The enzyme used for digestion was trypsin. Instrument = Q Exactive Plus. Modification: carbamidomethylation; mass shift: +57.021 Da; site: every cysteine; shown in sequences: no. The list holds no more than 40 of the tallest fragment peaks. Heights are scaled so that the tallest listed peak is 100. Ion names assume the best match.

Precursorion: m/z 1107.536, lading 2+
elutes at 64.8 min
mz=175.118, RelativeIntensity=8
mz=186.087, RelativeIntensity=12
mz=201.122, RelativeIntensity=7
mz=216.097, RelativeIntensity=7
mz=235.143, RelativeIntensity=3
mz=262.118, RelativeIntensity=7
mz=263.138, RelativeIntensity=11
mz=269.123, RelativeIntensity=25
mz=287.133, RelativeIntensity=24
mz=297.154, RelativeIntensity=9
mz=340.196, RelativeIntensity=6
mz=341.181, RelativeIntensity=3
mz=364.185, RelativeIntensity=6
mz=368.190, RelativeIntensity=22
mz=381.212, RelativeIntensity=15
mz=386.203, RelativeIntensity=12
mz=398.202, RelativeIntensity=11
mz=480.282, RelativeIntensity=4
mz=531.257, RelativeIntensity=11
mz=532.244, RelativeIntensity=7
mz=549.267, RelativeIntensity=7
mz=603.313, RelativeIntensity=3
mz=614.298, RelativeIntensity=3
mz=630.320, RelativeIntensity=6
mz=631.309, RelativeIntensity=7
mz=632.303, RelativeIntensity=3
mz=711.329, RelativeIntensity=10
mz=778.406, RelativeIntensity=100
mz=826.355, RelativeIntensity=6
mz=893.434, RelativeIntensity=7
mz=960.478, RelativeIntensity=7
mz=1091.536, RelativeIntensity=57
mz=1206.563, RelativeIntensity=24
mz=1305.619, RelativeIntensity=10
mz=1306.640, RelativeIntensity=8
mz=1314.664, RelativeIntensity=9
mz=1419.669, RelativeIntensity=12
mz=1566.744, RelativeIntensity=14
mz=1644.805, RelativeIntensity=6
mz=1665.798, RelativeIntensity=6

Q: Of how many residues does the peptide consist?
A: Residue count: 20.

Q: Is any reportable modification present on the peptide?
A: No modifications to list.

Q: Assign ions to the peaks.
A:
y3 +SFK	381.212
y4 +V	480.282
y7 +PSN	778.406
y8 +D	893.434
y10 +PT	1091.536
y11 +D	1206.563
y12 +V	1305.619
y13 +N	1419.669
y14 +F	1566.744
y15 +V	1665.798
b2 +AN	186.087
b3 +T	287.133
b4 +V	386.203
b5 +Y	549.267
y3-NH3	364.185
b3-H2O	269.123
b4-H2O	368.190
b5-H2O	531.257
b5-NH3	532.244
b6-H2O	630.320
b6-NH3	631.309
internal-TV	201.122
internal-NT	216.097
internal-VY-CO	235.143
internal-FN	262.118
internal-VY	263.138
internal-PSNV	398.202
internal-PSNVSF	632.303

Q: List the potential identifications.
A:
* ANTVYVFNVDPTDPSNVSFK | 0.99

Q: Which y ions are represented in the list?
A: y3, y4, y7, y8, y10, y11, y12, y13, y14 and y15.